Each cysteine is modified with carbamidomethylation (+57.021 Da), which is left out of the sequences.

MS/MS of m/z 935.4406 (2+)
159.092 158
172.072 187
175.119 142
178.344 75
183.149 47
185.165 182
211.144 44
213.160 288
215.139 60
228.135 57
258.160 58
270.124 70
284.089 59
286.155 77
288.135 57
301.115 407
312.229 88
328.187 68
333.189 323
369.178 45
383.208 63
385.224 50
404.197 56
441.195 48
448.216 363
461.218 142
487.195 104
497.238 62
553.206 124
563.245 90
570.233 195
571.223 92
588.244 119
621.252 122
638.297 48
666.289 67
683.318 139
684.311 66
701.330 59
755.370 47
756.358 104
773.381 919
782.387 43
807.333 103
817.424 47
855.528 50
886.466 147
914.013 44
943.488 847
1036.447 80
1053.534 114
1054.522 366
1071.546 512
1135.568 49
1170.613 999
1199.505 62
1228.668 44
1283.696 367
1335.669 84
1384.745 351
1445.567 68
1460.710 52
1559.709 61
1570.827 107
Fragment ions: 159.092 -> immonium W, 185.165 -> a2, 213.160 -> b2, 312.229 -> b3, 404.197 -> y3, 461.218 -> y4, 621.252 -> y5, 807.333 -> y6, 1036.447 -> y8, 1199.505 -> y9, 1445.567 -> y11
Candidate: LVVLDMYTQWCGPCK (0.80); alternatively IVVLDMYTQWCGPCK (0.10)
The sequence fits with Ile and with Leu.
Probable co-eluting peptide: NGEWTIVQGLPIDDASR/2 at m/z 935.97, with 172.072 -> b2, 175.119 -> y1, 301.115 -> b3, 333.189 -> y3, 448.216 -> y4, 487.195 -> b4, 563.245 -> y5, 588.244 -> b5, 701.330 -> b6, 773.381 -> y7, 886.466 -> y8, 943.488 -> y9, 1071.546 -> y10, 1170.613 -> y11, 1283.696 -> y12, 1384.745 -> y13, 1570.827 -> y14

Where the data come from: Organism of origin: Arabidopsis thaliana. Recorded for this sample: material: whole seedlings; time: 11 days old. Protein cleavage by trypsin. Acquired on Orbitrap Fusion Lumos with HCD.